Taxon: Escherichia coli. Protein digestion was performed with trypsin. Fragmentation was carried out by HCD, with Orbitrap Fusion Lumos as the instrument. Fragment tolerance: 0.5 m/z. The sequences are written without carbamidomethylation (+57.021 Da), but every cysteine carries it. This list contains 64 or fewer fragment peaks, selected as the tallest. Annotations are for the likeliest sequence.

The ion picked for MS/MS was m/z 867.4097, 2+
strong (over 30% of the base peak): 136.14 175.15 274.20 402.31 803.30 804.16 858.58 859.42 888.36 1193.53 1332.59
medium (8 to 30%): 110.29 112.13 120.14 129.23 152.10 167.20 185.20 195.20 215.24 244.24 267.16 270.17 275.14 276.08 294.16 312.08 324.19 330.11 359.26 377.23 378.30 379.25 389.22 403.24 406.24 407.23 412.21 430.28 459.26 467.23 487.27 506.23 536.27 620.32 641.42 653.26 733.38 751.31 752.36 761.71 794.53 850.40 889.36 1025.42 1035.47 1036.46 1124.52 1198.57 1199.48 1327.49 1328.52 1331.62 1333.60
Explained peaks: 120.14: imm(F); 136.14: imm(Y); 175.15: y1+; 185.20: a2+; 195.20: b2-H2O+; 270.17: b3+; 379.25: a4+; 389.22: b4-H2O+; 407.23: b4+; 430.28: y4-NH3+; 536.27: b5+; 620.32: y5-NH3+; 733.38: y6-H2O+; 751.31: y6+; 858.58: parent-H2O++; 888.36: y7+; 889.36: y7+ 13C; 1035.47: y8+; 1036.46: y8+ 13C; 1198.57: y9+; 1327.49: y10+; 1328.52: y10+ 13C
Best candidate: VIGHEYFHNW(kyn)TGNR
Estimated confidence: 80%
Alternatives: another sequence or form - 20%
Precursor neutral mass: 1732.805 Da